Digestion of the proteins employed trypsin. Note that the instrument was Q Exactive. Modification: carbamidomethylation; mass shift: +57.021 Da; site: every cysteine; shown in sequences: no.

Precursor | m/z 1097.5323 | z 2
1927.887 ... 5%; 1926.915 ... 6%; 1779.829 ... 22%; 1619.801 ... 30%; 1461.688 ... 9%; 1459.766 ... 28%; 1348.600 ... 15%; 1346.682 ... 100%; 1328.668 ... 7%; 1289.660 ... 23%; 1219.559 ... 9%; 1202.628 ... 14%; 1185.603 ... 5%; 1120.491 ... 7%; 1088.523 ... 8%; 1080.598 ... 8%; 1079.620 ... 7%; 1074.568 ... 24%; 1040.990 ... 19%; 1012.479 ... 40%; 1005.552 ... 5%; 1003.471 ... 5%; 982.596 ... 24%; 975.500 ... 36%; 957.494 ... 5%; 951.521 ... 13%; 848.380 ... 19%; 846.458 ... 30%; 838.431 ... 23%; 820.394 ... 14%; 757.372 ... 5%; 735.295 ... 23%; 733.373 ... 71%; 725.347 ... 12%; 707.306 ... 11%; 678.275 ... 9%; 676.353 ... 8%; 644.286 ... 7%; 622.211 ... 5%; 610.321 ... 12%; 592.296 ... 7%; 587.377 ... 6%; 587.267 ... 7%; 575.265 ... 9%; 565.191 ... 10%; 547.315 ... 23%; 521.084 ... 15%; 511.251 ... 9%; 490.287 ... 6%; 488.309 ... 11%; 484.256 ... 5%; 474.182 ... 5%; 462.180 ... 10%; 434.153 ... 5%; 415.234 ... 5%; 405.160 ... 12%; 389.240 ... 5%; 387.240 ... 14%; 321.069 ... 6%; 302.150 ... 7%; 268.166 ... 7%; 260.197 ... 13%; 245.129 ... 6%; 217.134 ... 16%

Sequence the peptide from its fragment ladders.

At charge 2+, a precursor m/z of 1097.5323 gives a neutral mass of 2193.050 Da.

In the y series, reading runs from the C-terminus and begins at water plus a proton (19.018):
y2 260.197: +241.179 = a gap that fits K + L/I (order open)
y3 389.240: +129.043 = E
y4 490.287: +101.047 = T
y ion 676.353: +186.066 = a gap that fits W, or A + D, or E + G (order open)
y ion 733.373: +57.020 = G
y ion 846.458: +113.085 = L/I
y ion 975.500: +129.042 = E
y ion 1074.568: +99.068 = V
y ion 1202.628: +128.060 = Q
y ion 1289.660: +87.032 = S
y ion 1346.682: +57.022 = G
y ion 1459.766: +113.084 = L/I
y ion 1619.801: +160.035 = C(+57.02)
y ion 1779.829: +160.028 = C(+57.02)
From the last y ion to the whole peptide (MH+): 414.23 = unidentified residues

b series, N-terminal residue first, counted from a proton (1.007):
b ion 268.166: +267.159 = unidentified residues
b ion 415.234: +147.068 = F
b ion 575.265: +160.031 = C(+57.02)
b ion 735.295: +160.030 = C(+57.02)
b ion 848.380: +113.085 = L/I
b ion 1120.491: +272.111 = unidentified residues
b ion 1219.559: +99.068 = V
b ion 1348.600: +129.041 = E
b ion 1461.688: +113.088 = L/I

The steps fix [gap 267.159]FCCLGSQVELG[gap 186.066]TE[gap 241.179], where a mass stands for residues that they leave open. L = Leu or Ile.

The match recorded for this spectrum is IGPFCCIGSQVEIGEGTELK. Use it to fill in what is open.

IGP accounts for the 267.159 gap (calc. 267.158).
EG accounts for the 186.066 gap (calc. 186.064).
LK accounts for the 241.179 gap (calc. 241.179).
The whole peptide comes to 2193.045 Da, against 2193.050 measured.

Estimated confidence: near certain
Assigned peaks: 217.134 is internal-PF-CO; 245.129 is internal-PF; 260.197 is y2; 268.166 is b3; 302.150 is internal-GPF; 321.069 is internal-CC; 387.240 is a4; 389.240 is y3; 405.160 is internal-PFC; 415.234 is b4; 434.153 is internal-CCI; 462.180 is internal-GPFC; 490.287 is y4; 565.191 is internal-PFCC; 575.265 is b5; 676.353 is y6; 678.275 is internal-PFCCI; 707.306 is a6; 733.373 is y7; 735.295 is b6; 820.394 is a7; 846.458 is y8; 848.380 is b7; 957.494 is y9-H2O; 975.500 is y9; 1003.471 is y18-H2O 2+; 1012.479 is y18 2+; 1040.990 is y19 2+; 1074.568 is y10; 1088.523 is precursor-H2O 2+; 1120.491 is b10; 1185.603 is y11-NH3; 1202.628 is y11; 1219.559 is b11; 1289.660 is y12; 1328.668 is y13-H2O; 1346.682 is y13; 1348.600 is b12; 1459.766 is y14; 1461.688 is b13; 1619.801 is y15; 1779.829 is y16